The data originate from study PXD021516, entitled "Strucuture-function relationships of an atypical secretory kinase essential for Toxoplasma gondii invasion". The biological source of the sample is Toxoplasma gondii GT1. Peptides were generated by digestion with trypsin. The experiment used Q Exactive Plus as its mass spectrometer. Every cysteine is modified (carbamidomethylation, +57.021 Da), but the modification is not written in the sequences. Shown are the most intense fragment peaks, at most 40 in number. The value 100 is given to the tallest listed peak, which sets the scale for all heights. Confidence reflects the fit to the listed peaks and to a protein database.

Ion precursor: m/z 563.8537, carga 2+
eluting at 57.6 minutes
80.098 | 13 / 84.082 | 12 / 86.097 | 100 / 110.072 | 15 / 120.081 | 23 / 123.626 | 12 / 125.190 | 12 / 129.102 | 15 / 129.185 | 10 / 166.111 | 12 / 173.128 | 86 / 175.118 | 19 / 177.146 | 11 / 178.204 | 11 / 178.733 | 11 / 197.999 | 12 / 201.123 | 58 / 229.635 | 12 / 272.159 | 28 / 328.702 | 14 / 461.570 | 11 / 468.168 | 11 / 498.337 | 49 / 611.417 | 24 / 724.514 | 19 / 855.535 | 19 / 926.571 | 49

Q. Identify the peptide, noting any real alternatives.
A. SLAMLLPILR (99%)

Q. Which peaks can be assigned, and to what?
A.
86.097	immonium L/I
173.128	a2
175.118	y1
201.123	b2
272.159	b3
498.337	y4
611.417	y5
724.514	y6
855.535	y7
926.571	y8

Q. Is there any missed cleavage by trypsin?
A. No.

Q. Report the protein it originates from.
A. Tetratricopeptide repeat-containing protein (TGGT1_223710, S7UW94), residues 794 to 803.

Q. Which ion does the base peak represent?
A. The peak at m/z 86.097 is the ion immonium L/I, which here means the immonium ion of leucine or isoleucine.

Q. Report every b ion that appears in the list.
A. b2 and b3.